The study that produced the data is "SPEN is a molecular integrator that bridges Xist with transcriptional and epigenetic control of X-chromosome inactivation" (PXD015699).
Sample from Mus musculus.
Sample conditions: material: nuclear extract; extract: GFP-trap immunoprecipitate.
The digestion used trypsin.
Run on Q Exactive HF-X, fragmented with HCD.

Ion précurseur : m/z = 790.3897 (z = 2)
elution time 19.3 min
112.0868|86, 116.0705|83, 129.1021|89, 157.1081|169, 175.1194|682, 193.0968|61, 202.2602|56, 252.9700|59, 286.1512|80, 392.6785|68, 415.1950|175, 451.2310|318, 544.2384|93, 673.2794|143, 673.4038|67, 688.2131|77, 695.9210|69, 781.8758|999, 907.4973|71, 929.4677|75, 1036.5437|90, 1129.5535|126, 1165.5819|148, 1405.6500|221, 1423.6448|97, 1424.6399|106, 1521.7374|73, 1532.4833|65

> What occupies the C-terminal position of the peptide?
Arginine, i.e. R.

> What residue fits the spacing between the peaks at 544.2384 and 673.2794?
Between the peaks lies a gap of 129.0410, matching glutamate (E), for which the residue mass is 129.0426.

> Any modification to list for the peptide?
No, there is none to report.

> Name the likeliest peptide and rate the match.
1) REEEEKKAEFER (99%)

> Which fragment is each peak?
112.0868 imm R-NH3, 157.1081 y1-H2O, 175.1194 y1, 286.1512 b2, 392.6785 b6-NH3++, 415.1950 b3, 451.2310 y3, 544.2384 b4, 673.2794 b5, 781.8758 precursor-NH3++, 907.4973 y7, 929.4677 b7, 1036.5437 y8, 1129.5535 b9, 1165.5819 y9, 1405.6500 b11

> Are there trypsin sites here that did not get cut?
Total missed: 3 (after R1, K6 and K7).

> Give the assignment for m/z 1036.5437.
Identity of m/z 1036.5437: y8 - the last 8 residues (EKKAEFER), charge 1+.

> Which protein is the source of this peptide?
Arginine and glutamate-rich protein 1 (Arglu1, Q3UL36), residues 99 to 110.